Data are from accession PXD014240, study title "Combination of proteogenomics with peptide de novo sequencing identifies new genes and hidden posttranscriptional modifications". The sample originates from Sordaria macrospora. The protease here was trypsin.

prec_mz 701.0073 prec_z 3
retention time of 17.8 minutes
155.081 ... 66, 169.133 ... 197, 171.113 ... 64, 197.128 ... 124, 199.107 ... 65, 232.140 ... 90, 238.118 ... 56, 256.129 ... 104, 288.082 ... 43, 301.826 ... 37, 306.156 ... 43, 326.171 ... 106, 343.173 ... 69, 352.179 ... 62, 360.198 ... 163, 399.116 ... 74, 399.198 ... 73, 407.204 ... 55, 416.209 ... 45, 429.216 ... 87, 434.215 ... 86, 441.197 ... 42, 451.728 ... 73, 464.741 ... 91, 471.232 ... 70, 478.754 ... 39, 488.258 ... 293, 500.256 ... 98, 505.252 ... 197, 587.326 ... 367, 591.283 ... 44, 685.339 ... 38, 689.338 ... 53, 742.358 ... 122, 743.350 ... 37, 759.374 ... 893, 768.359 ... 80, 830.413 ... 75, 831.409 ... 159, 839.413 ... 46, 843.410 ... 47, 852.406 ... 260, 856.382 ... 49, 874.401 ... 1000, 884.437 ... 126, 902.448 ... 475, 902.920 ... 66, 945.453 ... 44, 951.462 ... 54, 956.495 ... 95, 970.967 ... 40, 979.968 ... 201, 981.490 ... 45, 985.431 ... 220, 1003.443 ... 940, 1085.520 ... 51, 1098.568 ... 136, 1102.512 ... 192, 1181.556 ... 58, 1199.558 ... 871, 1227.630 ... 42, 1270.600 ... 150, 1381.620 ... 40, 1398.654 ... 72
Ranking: {"AAGPTPAHQAPVENGDVQQGR with an M+1 precursor": 0.80}
Measured neutral mass: 2100.000 Da (M+1 peak)
Explained peaks:
- 155.08: GP internal
- 169.13: PV-CO internal
- 171.11: PT-CO internal
- 197.13: PV internal
- 199.11: PT internal
- 232.14: y2
- 238.12: GPT-H2O internal
- 256.13: GPT internal
- 306.16: PAH internal
- 326.17: PVE internal
- 343.17: y3-NH3
- 352.18: b8^2
- 360.20: y3
- 407.20: b9-H2O^2
- 416.21: b9^2
- 434.22: PAHQ internal
- 451.73: b10^2
- 471.23: y4-NH3
- 488.26: y4
- 500.26: b11^2
- 505.25: PAHQA internal
- 587.33: y5
- 591.28: y11-NH3^2
- 685.34: b8-H2O
- 759.37: y7
- 831.41: b9
- 843.41: y16-NH3^2
- 884.44: b10-H2O
- 902.45: b10
- 970.97: y19-NH3^2
- 981.49: b11-H2O
- 985.43: y9-NH3
- 1098.57: b12
- 1181.56: y11-NH3